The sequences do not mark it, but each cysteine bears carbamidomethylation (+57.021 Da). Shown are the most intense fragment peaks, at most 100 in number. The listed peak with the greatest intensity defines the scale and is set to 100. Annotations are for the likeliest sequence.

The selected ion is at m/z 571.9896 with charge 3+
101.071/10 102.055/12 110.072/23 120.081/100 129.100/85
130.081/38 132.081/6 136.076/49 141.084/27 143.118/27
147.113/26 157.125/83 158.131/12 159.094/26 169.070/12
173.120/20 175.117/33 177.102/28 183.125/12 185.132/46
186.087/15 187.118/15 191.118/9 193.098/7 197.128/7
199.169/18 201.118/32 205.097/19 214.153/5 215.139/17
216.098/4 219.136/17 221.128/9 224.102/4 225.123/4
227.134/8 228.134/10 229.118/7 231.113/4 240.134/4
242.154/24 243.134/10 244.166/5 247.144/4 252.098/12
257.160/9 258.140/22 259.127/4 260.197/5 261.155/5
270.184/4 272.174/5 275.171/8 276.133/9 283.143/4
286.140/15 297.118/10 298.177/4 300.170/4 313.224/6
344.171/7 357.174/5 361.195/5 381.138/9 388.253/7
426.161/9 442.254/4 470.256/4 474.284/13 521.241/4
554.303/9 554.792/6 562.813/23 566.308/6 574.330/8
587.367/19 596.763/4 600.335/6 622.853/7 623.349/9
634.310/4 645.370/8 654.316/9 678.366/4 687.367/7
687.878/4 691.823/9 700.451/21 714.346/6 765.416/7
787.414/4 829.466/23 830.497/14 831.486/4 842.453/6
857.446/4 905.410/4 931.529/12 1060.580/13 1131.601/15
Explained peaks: 147.113 is y1, 275.171 is y2, 388.253 is y3, 574.330 is y4, 645.370 is y5, 830.497 is y7, 931.529 is y8, 1060.580 is y9, 1131.601 is y10, 566.308 is y10++, 622.853 is y11++, 687.367 is y12++, 765.416 is y14++, 185.132 is b2, 242.154 is b3, 470.256 is b5, 129.100 is y1-H2O, 257.160 is y2-H2O, 258.140 is y2-NH3, 678.366 is y12-H2O++, 214.153 is a3, 101.071 is imm Q, 102.055 is imm E, 159.094 is imm W
First choice: LAGVELAETGKAWLQK
Probability correct: 0.99
Error: +0.5 ppm
Backbone bonds with an ion: 13 of 15
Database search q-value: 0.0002
Source protein: Protein C3orf33 (C3orf33, Q6P1S2)
Taxon: Homo sapiens

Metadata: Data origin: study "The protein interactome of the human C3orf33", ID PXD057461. The sample comes from Homo sapiens. RIPA/IP buffer lysis, anti-Flag M2 magnetic bead pull-down, 3xFlag peptide elution, reduction, alkylation, trypsin digestion, C18 desalting; LC-MS/MS on Q Exactive. Sample details: strain: U2OS; material: cells; genotype: stable expression of 3xFlag-tagged C3orf33; treatment: anti-Flag affinity purification; medium: DMEM high glucose with 10% FBS; extract: anti-Flag bead eluate (3xFlag peptide competition). The protein sample was treated with trypsin for digestion. Mass spectrometer used: Q Exactive.